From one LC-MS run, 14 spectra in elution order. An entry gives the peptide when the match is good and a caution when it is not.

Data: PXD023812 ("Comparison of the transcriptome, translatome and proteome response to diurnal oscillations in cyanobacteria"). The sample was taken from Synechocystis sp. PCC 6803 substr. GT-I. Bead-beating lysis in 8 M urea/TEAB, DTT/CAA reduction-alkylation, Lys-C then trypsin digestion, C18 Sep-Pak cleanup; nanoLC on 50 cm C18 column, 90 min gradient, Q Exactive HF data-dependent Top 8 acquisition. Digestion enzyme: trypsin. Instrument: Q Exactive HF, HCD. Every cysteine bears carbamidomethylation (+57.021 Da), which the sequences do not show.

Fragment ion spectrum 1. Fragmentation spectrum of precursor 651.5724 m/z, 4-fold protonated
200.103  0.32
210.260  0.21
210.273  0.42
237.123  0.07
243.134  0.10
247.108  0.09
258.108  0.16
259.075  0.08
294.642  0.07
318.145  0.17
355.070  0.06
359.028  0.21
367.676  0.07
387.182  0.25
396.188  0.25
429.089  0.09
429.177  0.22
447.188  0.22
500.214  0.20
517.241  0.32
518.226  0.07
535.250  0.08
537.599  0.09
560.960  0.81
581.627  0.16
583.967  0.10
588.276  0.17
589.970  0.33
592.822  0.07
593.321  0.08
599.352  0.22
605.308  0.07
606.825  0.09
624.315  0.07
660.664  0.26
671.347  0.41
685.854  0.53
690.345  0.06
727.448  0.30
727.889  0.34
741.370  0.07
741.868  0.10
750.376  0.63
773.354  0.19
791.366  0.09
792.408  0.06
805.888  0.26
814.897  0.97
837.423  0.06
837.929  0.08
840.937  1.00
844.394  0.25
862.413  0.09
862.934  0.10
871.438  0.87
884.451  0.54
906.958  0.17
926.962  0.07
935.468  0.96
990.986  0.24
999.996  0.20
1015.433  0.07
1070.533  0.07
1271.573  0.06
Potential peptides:
- QAYTAAQGALEEAN[Deamidated]RGEDKPNQLK (95%)
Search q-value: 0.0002 | Protein's organism: Synechocystis sp. | Neutral mass: 2602.260 Da
Labelled peaks:
- b2, 200.103
- internal LE, 243.134
- b4-NH3, 447.188
- b5-H2O, 517.241
- b5-NH3, 518.226
- b5, 535.250
- b6-H2O, 588.276
- y10^2, 592.822
- y10^2 iso1, 593.321
- y5, 599.352
- y12^2, 685.854
- y19^3, 690.345
- y6, 727.448
- y13-H2O^2, 741.370
- y13-NH3^2, 741.868
- y13^2, 750.376
- b8-H2O, 773.354
- b8, 791.366
- y14-H2O^2, 805.888
- y14^2, 814.897
- b9-H2O, 844.394
- b9, 862.413
- y15^2, 871.438
- y16^2, 906.958
- y17-NH3^2, 926.962
- y17^2, 935.468
- y18-NH3^2, 990.986
- y20^2, 1070.533

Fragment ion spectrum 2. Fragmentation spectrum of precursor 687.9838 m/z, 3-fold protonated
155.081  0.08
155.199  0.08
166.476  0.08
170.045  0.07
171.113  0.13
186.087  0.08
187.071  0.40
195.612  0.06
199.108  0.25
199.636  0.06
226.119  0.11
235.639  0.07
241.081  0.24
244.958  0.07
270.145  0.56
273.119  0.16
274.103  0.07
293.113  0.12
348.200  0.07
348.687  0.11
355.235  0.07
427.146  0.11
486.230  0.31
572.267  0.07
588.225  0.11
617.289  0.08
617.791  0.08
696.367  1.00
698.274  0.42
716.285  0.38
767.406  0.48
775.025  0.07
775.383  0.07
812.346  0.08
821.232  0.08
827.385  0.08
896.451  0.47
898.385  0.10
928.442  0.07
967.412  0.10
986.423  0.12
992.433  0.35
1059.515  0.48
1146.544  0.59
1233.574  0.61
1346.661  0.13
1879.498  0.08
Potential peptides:
- QEGESGQISSYEAPIHSS[Formyl]K (45%)
- QEGESGQISSYEAPIHS[Formyl]SK (45%)
Same sequence; the site is what is uncertain.
Protein's organism: Synechocystis sp. | Neutral mass: 2060.930 Da
Labelled peaks (first sequence):
- internal GQ, 186.087
- internal EG, 187.071
- b2-NH3, 241.081
- internal SGQ, 273.119
- internal GES, 274.103
- internal YE, 293.113
- y6^2, 348.687
- b4-NH3, 427.146
- y4, 486.230
- b6, 588.225
- y11^2, 617.289
- y11^2 iso1, 617.791
- y6, 696.367
- b7-H2O, 698.274
- b7, 716.285
- y7, 767.406
- b8-NH3, 812.346
- y8, 896.451
- b9-H2O, 898.385
- y9, 1059.515
- y10, 1146.544
- y11, 1233.574
- y12, 1346.661

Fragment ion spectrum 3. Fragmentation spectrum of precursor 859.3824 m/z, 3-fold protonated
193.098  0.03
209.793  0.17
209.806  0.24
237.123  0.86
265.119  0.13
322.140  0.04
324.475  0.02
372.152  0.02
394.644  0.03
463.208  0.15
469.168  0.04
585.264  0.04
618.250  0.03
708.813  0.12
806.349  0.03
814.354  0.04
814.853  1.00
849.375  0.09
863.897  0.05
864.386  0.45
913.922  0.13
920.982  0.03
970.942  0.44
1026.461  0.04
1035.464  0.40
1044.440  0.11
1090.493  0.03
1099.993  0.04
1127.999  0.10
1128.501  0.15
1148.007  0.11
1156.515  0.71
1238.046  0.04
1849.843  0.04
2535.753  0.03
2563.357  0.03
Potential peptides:
- TYGGQENVVPDRTDTYTTN[Deamidated]QCR (95%)
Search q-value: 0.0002 | Protein's organism: Synechocystis sp. | Neutral mass: 2575.125 Da
Labelled peaks:
- a2, 237.123
- b2, 265.119
- b3, 322.140
- internal QEN, 372.152
- y3, 463.208
- internal PDRTD, 585.264
- b6-H2O, 618.250
- y11^2, 708.813
- y13^2, 814.853
- b8, 849.375
- y14^2, 864.386
- y15^2, 913.922
- y16^2, 970.942
- y17-H2O^2, 1026.461
- y17^2, 1035.464
- y8, 1044.440
- y18-H2O^2, 1090.493
- y19^2, 1127.999
- y19^2 iso1, 1128.501
- y20-NH3^2, 1148.007
- y20^2, 1156.515
- y21^2, 1238.046

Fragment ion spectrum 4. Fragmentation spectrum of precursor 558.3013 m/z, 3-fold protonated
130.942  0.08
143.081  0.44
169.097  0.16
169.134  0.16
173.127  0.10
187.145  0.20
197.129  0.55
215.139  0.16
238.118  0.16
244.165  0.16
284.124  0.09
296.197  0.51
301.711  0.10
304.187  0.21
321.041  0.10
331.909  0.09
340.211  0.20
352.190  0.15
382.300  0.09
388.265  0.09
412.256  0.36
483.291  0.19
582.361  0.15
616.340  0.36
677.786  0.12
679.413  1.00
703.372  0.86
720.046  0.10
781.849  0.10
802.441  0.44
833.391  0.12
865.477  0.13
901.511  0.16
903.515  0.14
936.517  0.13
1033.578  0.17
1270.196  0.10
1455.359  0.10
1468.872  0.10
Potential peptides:
- AAAPVETPAS[Formyl]APVAPAPK (85%)
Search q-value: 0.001 | Protein's organism: Synechocystis sp. | Neutral mass: 1671.882 Da
Labelled peaks:
- b2, 143.081
- y2, 244.165
- internal PAS[Formyl], 284.124
- y7^2, 340.211
- y4, 412.256
- y5, 483.291
- y6, 582.361
- y7, 679.413
- y9, 865.477
- y10, 936.517

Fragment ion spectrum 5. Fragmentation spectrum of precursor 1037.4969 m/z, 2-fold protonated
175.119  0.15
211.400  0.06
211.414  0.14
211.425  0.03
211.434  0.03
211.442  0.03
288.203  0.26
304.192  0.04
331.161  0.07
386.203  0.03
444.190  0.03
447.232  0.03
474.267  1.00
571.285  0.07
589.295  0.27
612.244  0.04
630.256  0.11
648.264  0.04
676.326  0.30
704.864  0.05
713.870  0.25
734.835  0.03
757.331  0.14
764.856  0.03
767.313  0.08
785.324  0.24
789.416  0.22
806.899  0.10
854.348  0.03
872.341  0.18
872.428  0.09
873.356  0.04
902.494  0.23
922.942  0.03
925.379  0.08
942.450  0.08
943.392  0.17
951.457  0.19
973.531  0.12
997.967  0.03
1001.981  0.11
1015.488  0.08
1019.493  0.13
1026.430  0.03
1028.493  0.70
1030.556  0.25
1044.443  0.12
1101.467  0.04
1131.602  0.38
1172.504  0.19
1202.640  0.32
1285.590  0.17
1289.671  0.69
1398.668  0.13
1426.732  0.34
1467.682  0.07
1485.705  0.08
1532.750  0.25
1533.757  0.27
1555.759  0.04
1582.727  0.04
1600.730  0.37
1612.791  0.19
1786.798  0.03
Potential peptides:
- ATGTMGEHSATGALLSN[Deamidated]GEIR (99%)
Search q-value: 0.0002 | Protein's organism: Synechocystis sp. | Neutral mass: 2072.979 Da
Labelled peaks:
- y1, 175.119
- y2, 288.203
- b4, 331.161
- b5-H2O, 444.190
- y4, 474.267
- y5-H2O, 571.285
- y5, 589.295
- b7-H2O, 630.256
- b7, 648.264
- y6, 676.326
- y14-H2O^2, 704.864
- y14^2, 713.870
- a8, 757.331
- b8-H2O, 767.313
- b8, 785.324
- y7, 789.416
- y16^2, 806.899
- b9-H2O, 854.348
- y17^2, 872.428
- y8, 902.494
- y18^2, 922.942
- b10-H2O, 925.379
- y19-H2O^2, 942.450
- b10, 943.392
- y19^2, 951.457
- y9, 973.531
- y20^2, 1001.981
- b11-H2O, 1026.430
- p-H2O^2, 1028.493
- y10, 1030.556
- b11, 1044.443
- b12, 1101.467
- y11, 1131.602
- b13, 1172.504
- y12, 1202.640
- b14, 1285.590
- y13, 1289.671
- b15, 1398.668
- y14, 1426.732
- b16-H2O, 1467.682
- b16, 1485.705
- y15, 1555.759
- b17-H2O, 1582.727
- b17, 1600.730
- y16, 1612.791
- b19, 1786.798

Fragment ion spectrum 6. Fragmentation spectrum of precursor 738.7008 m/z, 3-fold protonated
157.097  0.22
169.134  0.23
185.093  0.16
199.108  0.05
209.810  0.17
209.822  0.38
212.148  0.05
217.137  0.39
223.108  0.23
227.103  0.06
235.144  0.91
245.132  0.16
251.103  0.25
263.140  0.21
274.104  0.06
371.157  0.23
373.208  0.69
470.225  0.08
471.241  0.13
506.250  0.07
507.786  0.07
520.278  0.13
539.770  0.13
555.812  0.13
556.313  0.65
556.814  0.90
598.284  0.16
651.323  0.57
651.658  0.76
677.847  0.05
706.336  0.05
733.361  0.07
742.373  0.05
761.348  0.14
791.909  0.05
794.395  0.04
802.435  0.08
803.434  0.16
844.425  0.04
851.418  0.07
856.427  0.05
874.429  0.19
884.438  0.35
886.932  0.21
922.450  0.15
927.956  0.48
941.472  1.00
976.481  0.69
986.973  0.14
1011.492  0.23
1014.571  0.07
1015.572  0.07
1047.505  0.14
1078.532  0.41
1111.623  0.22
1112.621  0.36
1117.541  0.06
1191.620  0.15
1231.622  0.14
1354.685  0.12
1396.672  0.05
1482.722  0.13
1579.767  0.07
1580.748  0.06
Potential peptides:
- VYPSGEVQYLHPAD[Dehydrated]GVFPEK (85%)
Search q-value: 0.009 | Protein's organism: Synechocystis sp. | Neutral mass: 2213.081 Da
Labelled peaks:
- internal GV, 157.097
- internal PS, 185.093
- internal PE-CO, 199.108
- internal PE, 227.103
- a2, 235.144
- b2-H2O, 245.132
- b2, 263.140
- internal SGE, 274.104
- internal PSGE, 371.157
- y3, 373.208
- internal PSGEV, 470.225
- y9^2, 471.241
- y4, 520.278
- y10^2, 539.770
- internal PSGEVQ, 598.284
- y18^3, 651.323
- y18^3 iso1, 651.658
- y12^2, 677.847
- y13-NH3^2, 733.361
- b14-NH3^2, 761.348
- y8, 844.425
- y16^2, 884.438
- y17^2, 927.956
- y9, 941.472
- y18^2, 976.481
- y10, 1078.532
- y11, 1191.620
- y12, 1354.685
- y13, 1482.722

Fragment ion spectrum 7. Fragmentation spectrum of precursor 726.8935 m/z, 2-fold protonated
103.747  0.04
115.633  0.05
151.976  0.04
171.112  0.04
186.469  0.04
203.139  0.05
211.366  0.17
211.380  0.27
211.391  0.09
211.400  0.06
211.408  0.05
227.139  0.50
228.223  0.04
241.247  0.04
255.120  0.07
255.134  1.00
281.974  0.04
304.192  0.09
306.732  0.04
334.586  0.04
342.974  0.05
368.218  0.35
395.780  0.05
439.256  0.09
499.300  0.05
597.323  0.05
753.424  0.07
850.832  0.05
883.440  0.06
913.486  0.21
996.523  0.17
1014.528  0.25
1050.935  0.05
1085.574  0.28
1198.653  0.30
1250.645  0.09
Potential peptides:
- [Delta:H(2)C(2)]-VELATGRPGTNAGLA (90%)
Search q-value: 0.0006 | Protein's organism: Synechocystis sp. | Neutral mass: 1451.772 Da
Labelled peaks:
- internal GL, 171.112
- y2, 203.139
- a2, 227.139
- b2, 255.134
- b3, 368.218
- b4, 439.256
- b6, 597.323
- b7, 753.424
- y10, 913.486
- y11-H2O, 996.523
- y11, 1014.528
- y12, 1085.574
- y13, 1198.653
- b13, 1250.645

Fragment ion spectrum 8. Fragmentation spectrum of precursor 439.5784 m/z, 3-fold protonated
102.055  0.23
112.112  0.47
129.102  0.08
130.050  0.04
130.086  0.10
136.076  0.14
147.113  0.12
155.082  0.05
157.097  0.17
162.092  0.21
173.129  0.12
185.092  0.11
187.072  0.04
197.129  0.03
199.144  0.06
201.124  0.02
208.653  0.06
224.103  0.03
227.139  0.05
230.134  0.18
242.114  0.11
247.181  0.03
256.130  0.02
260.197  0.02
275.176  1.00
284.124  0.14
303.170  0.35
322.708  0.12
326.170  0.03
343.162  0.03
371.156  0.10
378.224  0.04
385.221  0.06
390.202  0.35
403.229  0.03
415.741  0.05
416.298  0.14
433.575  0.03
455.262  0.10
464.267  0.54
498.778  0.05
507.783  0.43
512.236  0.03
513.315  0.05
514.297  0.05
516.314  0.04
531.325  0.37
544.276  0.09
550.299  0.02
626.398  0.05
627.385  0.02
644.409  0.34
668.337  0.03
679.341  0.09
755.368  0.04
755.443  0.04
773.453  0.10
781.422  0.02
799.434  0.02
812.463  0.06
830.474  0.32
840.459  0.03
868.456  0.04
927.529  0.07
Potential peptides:
- [Delta:H(2)C(2)]-YLSPGELDRIK (90%)
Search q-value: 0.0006 | Protein's organism: Synechocystis sp. | Neutral mass: 1315.713 Da
Labelled peaks:
- imm(E), 102.055
- y1-H2O, 129.102
- y1-NH3, 130.086
- imm(Y), 136.076
- y1, 147.113
- internal PG, 155.082
- internal SP-CO, 157.097
- a1, 162.092
- internal LS-CO, 173.129
- internal SP, 185.092
- internal GE, 187.072
- internal LS, 201.124
- y3^2, 208.653
- internal SPG-H2O, 224.103
- internal SPG, 242.114
- y2, 260.197
- a2, 275.176
- internal PGE, 284.124
- b2, 303.170
- y5^2, 322.708
- internal SPGE, 371.156
- y6-H2O^2, 378.224
- internal LDR, 385.221
- b3, 390.202
- y7^2, 415.741
- y3, 416.298
- p-H2O^3, 433.575
- y8-H2O^2, 455.262
- y8^2, 464.267
- y9-H2O^2, 498.778
- y9^2, 507.783
- internal PGELD, 512.236
- y4-H2O, 513.315
- y4-NH3, 514.297
- y4, 531.325
- b5, 544.276
- y5-H2O, 626.398
- y5-NH3, 627.385
- y5, 644.409
- internal PGELDR, 668.337
- y6-H2O, 755.443
- y6, 773.453
- y7-H2O, 812.463
- y7, 830.474
- y8, 927.529

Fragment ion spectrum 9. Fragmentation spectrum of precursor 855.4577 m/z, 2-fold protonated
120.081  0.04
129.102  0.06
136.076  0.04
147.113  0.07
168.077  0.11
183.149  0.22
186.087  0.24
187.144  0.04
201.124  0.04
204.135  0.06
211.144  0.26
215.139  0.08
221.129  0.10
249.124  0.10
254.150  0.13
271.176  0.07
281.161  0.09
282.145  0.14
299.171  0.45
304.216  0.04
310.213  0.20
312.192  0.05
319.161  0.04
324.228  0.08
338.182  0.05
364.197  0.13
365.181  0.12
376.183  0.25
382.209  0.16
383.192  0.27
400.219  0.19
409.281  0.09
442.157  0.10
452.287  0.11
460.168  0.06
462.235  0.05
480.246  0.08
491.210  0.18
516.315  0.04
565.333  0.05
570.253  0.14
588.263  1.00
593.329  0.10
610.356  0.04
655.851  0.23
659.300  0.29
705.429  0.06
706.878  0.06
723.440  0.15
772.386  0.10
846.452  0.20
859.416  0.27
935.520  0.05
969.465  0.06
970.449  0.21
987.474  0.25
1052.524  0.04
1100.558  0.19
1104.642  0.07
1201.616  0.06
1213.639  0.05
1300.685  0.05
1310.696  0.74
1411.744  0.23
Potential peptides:
- QGITPLIQSLAPN[Deamidated]GGDK (99%)
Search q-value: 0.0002 | Protein's organism: Synechocystis sp. | Neutral mass: 1708.901 Da
Labelled peaks:
- y1-H2O, 129.102
- y1, 147.113
- b2-H2O, 168.077
- internal PL-CO, 183.149
- b2, 186.087
- internal IT-CO, 187.144
- internal SL, 201.124
- internal PL, 211.144
- internal IT, 215.139
- a3, 271.176
- b3-H2O, 281.161
- b3-NH3, 282.145
- b3, 299.171
- internal ITP, 312.192
- y3, 319.161
- internal PLI, 324.228
- y4, 376.183
- b4-H2O, 382.209
- b4-NH3, 383.192
- b4, 400.219
- internal PN[Deamidated]GGD, 442.157
- internal PLIQ, 452.287
- b5-NH3, 480.246
- y5, 491.210
- y6-H2O, 570.253
- y6, 588.263
- b6-NH3, 593.329
- b6, 610.356
- y13^2, 655.851
- y7, 659.300
- b7-H2O, 705.429
- b7, 723.440
- y8, 772.386
- p-H2O^2, 846.452
- y9, 859.416
- y10-H2O, 969.465
- y10-NH3, 970.449
- y10, 987.474
- y11, 1100.558
- b11-H2O, 1104.642
- y12, 1213.639
- y13, 1310.696
- y14, 1411.744

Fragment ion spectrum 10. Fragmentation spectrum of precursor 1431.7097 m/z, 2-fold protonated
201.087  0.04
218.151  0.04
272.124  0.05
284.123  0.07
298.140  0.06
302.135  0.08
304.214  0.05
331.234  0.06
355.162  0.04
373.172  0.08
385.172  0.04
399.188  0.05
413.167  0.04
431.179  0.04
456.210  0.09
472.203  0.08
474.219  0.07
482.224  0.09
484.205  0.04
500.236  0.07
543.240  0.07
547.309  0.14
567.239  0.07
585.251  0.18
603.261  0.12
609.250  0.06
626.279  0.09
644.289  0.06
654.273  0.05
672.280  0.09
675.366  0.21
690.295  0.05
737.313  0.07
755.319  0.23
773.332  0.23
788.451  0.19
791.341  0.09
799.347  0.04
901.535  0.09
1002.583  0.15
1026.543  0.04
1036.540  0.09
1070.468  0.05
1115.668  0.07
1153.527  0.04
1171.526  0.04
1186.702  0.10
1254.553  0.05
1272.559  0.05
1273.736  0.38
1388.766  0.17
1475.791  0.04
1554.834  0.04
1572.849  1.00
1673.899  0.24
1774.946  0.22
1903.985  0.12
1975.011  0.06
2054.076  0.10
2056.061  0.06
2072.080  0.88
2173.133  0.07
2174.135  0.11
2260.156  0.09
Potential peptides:
- TAEATESTPAETTPSN[Deamidated]SALTLIQSELAK (99%)
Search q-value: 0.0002 | Protein's organism: Synechocystis sp. | Neutral mass: 2861.405 Da
Labelled peaks:
- internal AE, 201.087
- y2, 218.151
- internal AEA, 272.124
- b3-H2O, 284.123
- internal PAE, 298.140
- b3, 302.135
- y3, 331.234
- b4-H2O, 355.162
- b4, 373.172
- internal TPAE, 399.188
- internal EATE, 431.179
- b5-H2O, 456.210
- b5, 474.219
- internal PAETT, 500.236
- y5, 547.309
- b6-H2O, 585.251
- b6, 603.261
- b7-H2O, 672.280
- y6, 675.366
- b7, 690.295
- b8-H2O, 773.332
- y7, 788.451
- b8, 791.341
- y8, 901.535
- y9, 1002.583
- y20^2, 1036.540
- b11-H2O, 1070.468
- y10, 1115.668
- y11, 1186.702
- b13-H2O, 1272.559
- y12, 1273.736
- y13, 1388.766
- y14, 1475.791
- y15-H2O, 1554.834
- y15, 1572.849
- y16, 1673.899
- y17, 1774.946
- y18, 1903.985
- y19, 1975.011
- y20-H2O, 2054.076
- y20, 2072.080
- y21, 2173.133
- y21 iso1, 2174.135
- y22, 2260.156

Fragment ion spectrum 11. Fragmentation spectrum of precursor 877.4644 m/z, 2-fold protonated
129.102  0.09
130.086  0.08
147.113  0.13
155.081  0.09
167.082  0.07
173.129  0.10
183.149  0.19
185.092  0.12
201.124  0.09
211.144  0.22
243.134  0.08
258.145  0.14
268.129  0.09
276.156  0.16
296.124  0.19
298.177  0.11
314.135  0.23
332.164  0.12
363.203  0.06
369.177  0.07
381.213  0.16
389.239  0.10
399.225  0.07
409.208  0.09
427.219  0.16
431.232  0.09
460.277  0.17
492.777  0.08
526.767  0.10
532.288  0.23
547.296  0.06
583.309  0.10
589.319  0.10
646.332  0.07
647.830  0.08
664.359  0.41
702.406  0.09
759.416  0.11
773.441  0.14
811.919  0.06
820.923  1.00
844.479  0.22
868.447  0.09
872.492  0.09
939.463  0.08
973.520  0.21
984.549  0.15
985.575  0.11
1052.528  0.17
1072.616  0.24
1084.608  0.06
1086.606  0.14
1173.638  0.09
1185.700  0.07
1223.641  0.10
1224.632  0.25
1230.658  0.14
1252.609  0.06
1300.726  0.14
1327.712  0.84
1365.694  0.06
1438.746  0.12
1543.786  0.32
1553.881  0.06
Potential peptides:
- IPST[Formyl]PGSLEAALEALEK (80%)
- IPS[Formyl]TPGSLEAALEALEK (5%)
Same sequence; the site is what is uncertain.
Protein's organism: Synechocystis sp. | Neutral mass: 1752.914 Da
Labelled peaks (first sequence):
- y1-H2O, 129.102
- y1-NH3, 130.086
- y1, 147.113
- internal PG, 155.081
- internal PS-H2O, 167.082
- internal SL-CO, 173.129
- a2, 183.149
- internal PS, 185.092
- internal SL, 201.124
- b2, 211.144
- internal LE, 243.134
- y2-H2O, 258.145
- y2, 276.156
- internal PST[Formyl]-H2O, 296.124
- b3, 298.177
- internal PST[Formyl], 314.135
- y3, 389.239
- a4, 399.225
- b4-H2O, 409.208
- b4, 427.219
- y4, 460.277
- y5, 589.319
- y13^2, 664.359
- y6, 702.406
- y7, 773.441
- y16-H2O^2, 811.919
- y16^2, 820.923
- y8, 844.479
- y9, 973.520
- b11, 1052.528
- y10, 1086.606
- y11, 1173.638
- y12, 1230.658
- y13, 1327.712
- b14, 1365.694
- y14-H2O, 1438.746
- y15, 1543.786

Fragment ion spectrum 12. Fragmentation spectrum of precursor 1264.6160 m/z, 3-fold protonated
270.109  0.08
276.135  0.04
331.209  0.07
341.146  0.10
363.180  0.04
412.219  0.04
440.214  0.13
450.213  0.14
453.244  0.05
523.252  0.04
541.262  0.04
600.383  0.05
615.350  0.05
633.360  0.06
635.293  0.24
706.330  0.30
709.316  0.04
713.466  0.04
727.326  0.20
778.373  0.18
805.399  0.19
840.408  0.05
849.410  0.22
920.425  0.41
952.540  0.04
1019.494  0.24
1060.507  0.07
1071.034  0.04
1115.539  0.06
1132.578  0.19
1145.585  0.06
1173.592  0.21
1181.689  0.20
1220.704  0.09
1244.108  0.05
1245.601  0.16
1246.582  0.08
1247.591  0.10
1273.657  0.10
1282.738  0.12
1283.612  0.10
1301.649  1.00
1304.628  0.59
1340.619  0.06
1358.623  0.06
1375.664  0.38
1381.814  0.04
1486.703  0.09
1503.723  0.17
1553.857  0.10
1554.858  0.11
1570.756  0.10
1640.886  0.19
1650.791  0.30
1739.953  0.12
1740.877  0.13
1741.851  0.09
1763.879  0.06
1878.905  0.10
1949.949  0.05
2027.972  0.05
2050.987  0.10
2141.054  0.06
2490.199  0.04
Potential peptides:
- EYRLTDAPNLQPGDAVTADIFQAGDLVDVAGQSMGR picked at isotope +1 (99%)
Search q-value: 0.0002 | Protein's organism: Synechocystis sp. | Neutral mass: 3790.826 Da (M+1 peak)
Labelled peaks:
- internal PGD, 270.109
- internal FQ, 276.135
- internal PGDA, 341.146
- y3, 363.180
- internal PGDAV, 440.214
- y4, 450.213
- internal PNLQ, 453.244
- internal PGDAVT, 541.262
- y6, 635.293
- y7, 706.330
- b6, 778.373
- y8, 805.399
- b7, 849.410
- y9, 920.425
- y10, 1019.494
- b9, 1060.507
- b20^2, 1071.034
- y11, 1132.578
- b10, 1173.592
- b23^2, 1244.108
- y25^2, 1245.601
- a11, 1273.657
- b11, 1301.649
- y13, 1304.628
- y14, 1375.664
- y15-NH3, 1486.703
- y15, 1503.723
- b14, 1570.756
- y16, 1650.791
- y17, 1763.879
- y18, 1878.905
- y19, 1949.949
- b19, 2027.972
- y20, 2050.987
- b20, 2141.054
- y25, 2490.199

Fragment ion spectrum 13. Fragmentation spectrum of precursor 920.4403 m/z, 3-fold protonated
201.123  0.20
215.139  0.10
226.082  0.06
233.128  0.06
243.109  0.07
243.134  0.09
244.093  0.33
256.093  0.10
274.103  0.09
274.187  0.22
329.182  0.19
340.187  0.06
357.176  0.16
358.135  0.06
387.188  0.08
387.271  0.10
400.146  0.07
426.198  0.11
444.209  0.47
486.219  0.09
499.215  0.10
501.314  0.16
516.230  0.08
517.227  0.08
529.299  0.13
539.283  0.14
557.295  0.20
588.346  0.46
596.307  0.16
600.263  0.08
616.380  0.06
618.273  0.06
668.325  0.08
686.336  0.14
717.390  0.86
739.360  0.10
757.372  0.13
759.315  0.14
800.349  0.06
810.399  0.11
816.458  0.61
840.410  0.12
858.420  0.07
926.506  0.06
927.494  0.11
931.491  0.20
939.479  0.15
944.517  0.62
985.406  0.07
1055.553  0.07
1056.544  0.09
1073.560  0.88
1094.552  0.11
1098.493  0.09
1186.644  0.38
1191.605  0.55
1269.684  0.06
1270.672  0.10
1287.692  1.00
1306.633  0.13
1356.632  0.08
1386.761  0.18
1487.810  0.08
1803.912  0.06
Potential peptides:
- N[Deamidated]SALEDQPELLNQDPYGEEGWLIK (85%)
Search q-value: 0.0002 | Protein's organism: Synechocystis sp. | Neutral mass: 2758.299 Da
Labelled peaks:
- b3-H2O, 256.093
- b3, 274.103
- b4, 387.188
- b5, 516.230
- y10^2, 596.307
- y5, 616.380
- b7, 759.315
- y8, 931.491
- b9, 985.406
- y9, 1094.552
- b10, 1098.493
- y10, 1191.605
- y11, 1306.633

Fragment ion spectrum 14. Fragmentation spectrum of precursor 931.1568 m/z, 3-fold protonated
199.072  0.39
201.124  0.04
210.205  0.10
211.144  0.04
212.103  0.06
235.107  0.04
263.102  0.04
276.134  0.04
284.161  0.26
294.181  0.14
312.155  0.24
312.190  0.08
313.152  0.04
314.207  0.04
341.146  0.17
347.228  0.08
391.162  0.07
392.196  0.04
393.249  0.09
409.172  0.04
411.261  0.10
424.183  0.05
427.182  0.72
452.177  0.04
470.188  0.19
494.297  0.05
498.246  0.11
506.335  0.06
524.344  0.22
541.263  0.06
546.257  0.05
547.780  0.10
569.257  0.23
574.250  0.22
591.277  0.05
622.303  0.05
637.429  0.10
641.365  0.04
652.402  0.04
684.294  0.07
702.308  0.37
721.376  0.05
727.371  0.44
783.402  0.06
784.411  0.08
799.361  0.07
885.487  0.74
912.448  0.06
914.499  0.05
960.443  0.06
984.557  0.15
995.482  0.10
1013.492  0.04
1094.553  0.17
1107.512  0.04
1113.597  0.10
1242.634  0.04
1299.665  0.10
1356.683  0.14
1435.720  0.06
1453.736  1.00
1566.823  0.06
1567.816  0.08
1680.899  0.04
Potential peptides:
- [Delta:H(2)C(2)]-DGIDFQPITVLLPGGEEVPFFFTVK (90%)
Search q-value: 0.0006 | Protein's organism: Synechocystis sp. | Neutral mass: 2790.449 Da
Labelled peaks:
- b2, 199.072
- internal TV, 201.124
- internal PI, 211.144
- internal PGG, 212.103
- internal DF-CO, 235.107
- internal DF, 263.102
- internal FQ, 276.134
- a3, 284.161
- internal PIT-H2O, 294.181
- b3, 312.155
- internal PIT, 312.190
- internal ITV, 314.207
- internal PGGE, 341.146
- y3, 347.228
- internal DFQ, 391.162
- internal PFF, 392.196
- b4-H2O, 409.172
- internal PITV, 411.261
- b4, 427.182
- internal PGGEE, 470.188
- y4, 494.297
- internal PITVL, 524.344
- a5, 546.257
- internal PGGEEV, 569.257
- b5, 574.250
- internal PITVLL, 637.429
- y5, 641.365
- b6-H2O, 684.294
- b6, 702.308
- y13^2, 727.371
- b7, 799.361
- y7, 885.487
- b8, 912.448
- y8, 984.557
- b9-H2O, 995.482
- b9, 1013.492
- b10-H2O, 1094.553
- y9, 1113.597
- y10, 1242.634
- y11, 1299.665
- y12, 1356.683
- y13-H2O, 1435.720
- y13, 1453.736
- y14, 1566.823
- y14 iso1, 1567.816